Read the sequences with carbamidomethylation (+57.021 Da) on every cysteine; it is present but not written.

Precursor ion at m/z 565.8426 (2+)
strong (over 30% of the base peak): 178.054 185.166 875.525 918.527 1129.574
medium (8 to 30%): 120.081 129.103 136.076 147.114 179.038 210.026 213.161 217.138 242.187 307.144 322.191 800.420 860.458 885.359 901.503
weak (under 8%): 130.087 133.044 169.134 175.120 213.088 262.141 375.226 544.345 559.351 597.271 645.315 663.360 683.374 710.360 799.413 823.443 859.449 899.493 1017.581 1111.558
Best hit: IVSTK[Carbamyl]AILDK (0.90)
Mass error: -0.0 ppm
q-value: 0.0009
Fragment ions: y(1)-H2O (129.103) | y(1)-NH3 (130.087) | y(1) (147.114) | a(2) (185.166) | b(2) (213.161) | y(2) (262.141) | b(6)++ (322.191) | y(3) (375.226) | y(5) (559.351) | y(8)-NH3 (901.503) | y(8) (918.527)

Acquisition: Sample source (organism): Homo sapiens. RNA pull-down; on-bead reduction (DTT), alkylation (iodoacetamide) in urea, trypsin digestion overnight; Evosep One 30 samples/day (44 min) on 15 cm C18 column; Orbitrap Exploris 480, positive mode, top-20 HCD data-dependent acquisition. The digesting enzyme was trypsin. Analysis was carried out on Orbitrap Exploris 480. Where isotope peaks gave a fragment's charge, it was converted to its singly charged m/z.